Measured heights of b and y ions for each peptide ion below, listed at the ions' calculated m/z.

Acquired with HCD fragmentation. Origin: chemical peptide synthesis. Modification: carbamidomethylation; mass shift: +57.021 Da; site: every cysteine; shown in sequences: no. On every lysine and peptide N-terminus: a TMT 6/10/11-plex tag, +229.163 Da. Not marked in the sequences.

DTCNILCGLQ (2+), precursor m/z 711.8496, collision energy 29
147.076=100[y1] 260.160=28[y2]
317.182=14[y3] 477.213=21[y4]
720.318=44[b4] 833.402=85[b5]
946.487=100[b6] 1106.517=29[b7]
1163.539=55[b8] 1276.623=29[b9]

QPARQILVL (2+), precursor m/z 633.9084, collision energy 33
132.102=2[y1] 231.170=11[y2]
341.714=10[b4(2+)] 358.229=57[b1]
405.743=9[b5(2+)] 462.285=18[b6(2+)]
518.827=70[b7(2+)] 526.319=3[b3]
568.361=100[b8(2+)] 682.420=3[b4]
909.588=53[y8] 923.562=4[b6]
1036.646=8[b7]

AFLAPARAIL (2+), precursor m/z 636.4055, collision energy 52
132.102=3[y1] 245.186=2[y2]
301.207=85[b1] 448.276=100[b2]
472.324=3[y4] 478.798=2[b7(2+)]
561.360=72[b3] 632.397=48[b4]
640.414=5[y6] 711.451=5[y7]
729.450=1[b5] 800.487=2[b6]
824.535=1[y8] 971.604=1[y9]

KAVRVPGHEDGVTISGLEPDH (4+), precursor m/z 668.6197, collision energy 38
156.077=100[y1] 271.104=14[y2]
294.218=3[b1(2+)] 368.156=65[y3]
379.270=2[b3(2+)] 435.284=8[b8(3+)]
457.321=4[b4(2+)] 478.298=17[b9(3+)]
497.199=4[y4] 506.855=2[b5(2+)]
516.640=41[b10(3+)] 535.647=58[b11(3+)]
568.670=17[b12(3+)] 583.892=5[b7(2+)]
587.428=4[b1] 602.353=14[b13(3+)]
667.305=4[y6] 716.943=4[b9(2+)]
754.337=13[y7] 774.457=16[b10(2+)]
802.967=15[b11(2+)] 852.501=7[b12(2+)]
903.025=5[b13(2+)] 968.468=3[y9]
1031.594=2[b16(2+)]

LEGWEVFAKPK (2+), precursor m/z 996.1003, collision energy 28
343.254=16[b1] 376.276=8[y1]
472.297=35[b2] 473.328=100[y2]
529.318=7[b3] 574.384=3[y6(2+)]
715.398=13[b4] 759.940=33[b9(2+)]
760.456=34[y9(2+)] 824.977=10[y10(2+)]
830.586=21[y3] 844.440=28[b5]
901.624=16[y4] 943.509=24[b6]
1048.692=26[y5] 1090.577=16[b7]
1147.760=13[y6] 1161.614=12[b8]
1276.803=8[y7] 1518.872=26[b9]

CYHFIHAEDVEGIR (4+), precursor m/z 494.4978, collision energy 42
175.119=70[y1] 288.203=10[y2]
345.224=80[y3] 345.665=100[b3(2+)]
363.183=20[b6(3+)] 380.200=5[y10(3+)]
390.201=48[b1] 419.199=73[b4(2+)]
468.219=10[b9(3+)] 474.267=60[y4]
475.741=20[b5(2+)] 513.254=8[y9(2+)]
544.271=30[b6(2+)] 553.264=35[b2]
573.336=30[y5] 579.789=5[b7(2+)]
688.362=30[y6] 690.323=73[b3]
701.824=8[b9(2+)] 817.405=10[y7]
837.392=43[b4] 888.442=10[y8]
950.476=35[b5]

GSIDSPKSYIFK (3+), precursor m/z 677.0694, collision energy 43
287.192=18[b1] 374.224=37[b2]
376.276=39[y1] 487.308=14[b3]
523.344=44[y2] 572.342=11[b7(2+)]
602.335=100[b4] 615.858=12[b8(2+)]
622.394=1[y6(2+)] 636.428=17[y3]
670.921=9[y7(2+)] 689.367=20[b5]
697.390=12[b9(2+)] 714.437=19[y8(2+)]
753.932=5[b10(2+)] 771.950=1[y9(2+)]
786.419=1[b6] 799.492=9[y4]
827.466=1[b11(2+)] 886.524=12[y5]

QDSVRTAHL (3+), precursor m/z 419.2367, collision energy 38
132.102=35[y1] 269.161=26[y2]
340.198=7[y3] 358.229=19[b1]
392.227=10[y7(2+)] 408.232=67[b5(2+)]
441.246=8[y4] 449.741=15[y8(2+)]
458.756=100[b6(2+)] 473.256=85[b2]
494.275=84[b7(2+)] 560.288=30[b3]
562.804=29[b8(2+)] 659.356=15[b4]
987.542=12[b7]

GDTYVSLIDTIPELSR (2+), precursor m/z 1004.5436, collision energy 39
175.119=45[y1] 262.151=12[y2]
287.192=15[b1] 375.235=42[y3]
402.219=100[b2] 503.266=40[b3]
504.278=10[y4] 601.330=45[y5]
666.330=53[b4] 714.414=8[y6]
765.398=30[b5] 815.462=65[y7]
852.430=25[b6] 930.489=9[y8]
965.514=17[b7] 1043.573=7[y9]
1078.598=7[b8] 1156.657=4[y10]
1193.625=15[b9] 1243.689=12[y11]
1294.673=4[b10] 1342.758=4[y12]
1407.757=1[b11] 1505.821=1[y13]
1606.869=2[y14]

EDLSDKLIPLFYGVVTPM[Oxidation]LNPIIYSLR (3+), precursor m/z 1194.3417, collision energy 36
175.119=4[y1] 288.203=1[y2]
359.213=4[b1] 375.235=3[y3]
474.240=11[b2] 538.298=5[y4]
573.824=13[b6(2+)] 587.324=3[b3]
630.366=59[b7(2+)] 651.382=3[y5]
666.871=5[y11(2+)] 674.356=1[b4]
686.908=100[b8(2+)] 735.434=12[b9(2+)]
764.466=1[y6] 789.383=18[b5]
791.976=34[b10(2+)] 861.519=18[y7]
865.511=25[b11(2+)] 947.042=15[b12(2+)]
975.562=49[y8] 1025.087=26[b14(2+)]
1074.621=12[b15(2+)] 1088.646=7[y9]
1125.145=6[b16(2+)] 1146.641=7[b6]
1173.672=1[b17(2+)] 1235.682=2[y10]
1259.725=16[b7] 1332.734=17[y11]
1372.809=30[b8] 1433.782=8[y12]
1469.862=5[b9] 1532.850=5[y13]
1582.946=2[b10] 1688.940=3[y15]

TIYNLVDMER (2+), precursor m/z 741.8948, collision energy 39
175.119=66[y1] 304.162=7[y2]
331.218=54[b1] 435.202=100[y3]
444.302=36[b2] 550.229=10[y4]
607.365=24[b3] 649.297=3[y5]
721.408=56[b4] 762.381=7[y6]
834.492=32[b5] 876.424=11[y7]
933.561=11[b6] 1039.488=21[y8]
1048.588=33[b7] 1152.572=13[y9]
1308.671=6[b9]